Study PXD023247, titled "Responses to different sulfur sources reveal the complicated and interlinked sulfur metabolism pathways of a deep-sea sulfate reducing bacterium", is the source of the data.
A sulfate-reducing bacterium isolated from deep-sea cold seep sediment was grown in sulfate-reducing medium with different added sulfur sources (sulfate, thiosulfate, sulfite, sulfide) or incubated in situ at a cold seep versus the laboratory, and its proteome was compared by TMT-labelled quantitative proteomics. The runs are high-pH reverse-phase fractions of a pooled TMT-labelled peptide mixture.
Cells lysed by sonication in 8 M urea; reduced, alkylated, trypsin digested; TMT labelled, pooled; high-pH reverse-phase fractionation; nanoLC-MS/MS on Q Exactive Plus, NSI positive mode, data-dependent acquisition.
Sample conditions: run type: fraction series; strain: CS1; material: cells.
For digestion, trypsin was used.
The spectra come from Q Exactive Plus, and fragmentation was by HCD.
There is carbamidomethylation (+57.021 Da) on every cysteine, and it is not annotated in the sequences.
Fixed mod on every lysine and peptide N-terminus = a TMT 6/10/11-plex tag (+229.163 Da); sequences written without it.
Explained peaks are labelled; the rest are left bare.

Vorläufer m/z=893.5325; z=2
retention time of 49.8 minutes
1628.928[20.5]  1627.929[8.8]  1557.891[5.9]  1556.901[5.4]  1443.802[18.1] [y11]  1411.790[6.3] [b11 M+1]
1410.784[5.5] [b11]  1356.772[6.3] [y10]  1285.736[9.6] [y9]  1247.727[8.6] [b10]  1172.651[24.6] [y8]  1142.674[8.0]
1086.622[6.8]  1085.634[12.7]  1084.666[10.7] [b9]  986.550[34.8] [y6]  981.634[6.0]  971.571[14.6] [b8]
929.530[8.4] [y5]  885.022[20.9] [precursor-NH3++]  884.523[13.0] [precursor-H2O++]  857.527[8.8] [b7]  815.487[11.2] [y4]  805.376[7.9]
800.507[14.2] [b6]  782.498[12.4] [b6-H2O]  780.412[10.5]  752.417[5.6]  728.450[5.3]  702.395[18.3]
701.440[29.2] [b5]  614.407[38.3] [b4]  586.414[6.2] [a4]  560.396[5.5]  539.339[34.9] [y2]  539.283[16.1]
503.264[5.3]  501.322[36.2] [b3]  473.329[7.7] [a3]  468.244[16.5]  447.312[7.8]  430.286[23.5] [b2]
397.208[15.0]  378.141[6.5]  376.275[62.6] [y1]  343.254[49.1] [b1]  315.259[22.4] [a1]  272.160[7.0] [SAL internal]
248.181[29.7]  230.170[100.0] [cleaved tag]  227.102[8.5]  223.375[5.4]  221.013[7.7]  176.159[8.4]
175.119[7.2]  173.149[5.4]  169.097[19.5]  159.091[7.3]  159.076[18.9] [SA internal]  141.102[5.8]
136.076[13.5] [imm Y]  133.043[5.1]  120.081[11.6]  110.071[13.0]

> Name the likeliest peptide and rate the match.
LSALSVGNLYYK
Posterior probability: 0.99

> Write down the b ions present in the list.
b1, b2, b3, b4, b5, b6, b7, b8, b9, b10 and b11.

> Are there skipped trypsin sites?
There are none.

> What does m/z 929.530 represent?
At m/z 929.530: y5, corresponding to the last 5 residues (NLYYK), charge 1+.

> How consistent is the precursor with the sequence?
Since the calculated m/z is 893.5294, the error works out to +3.5 ppm.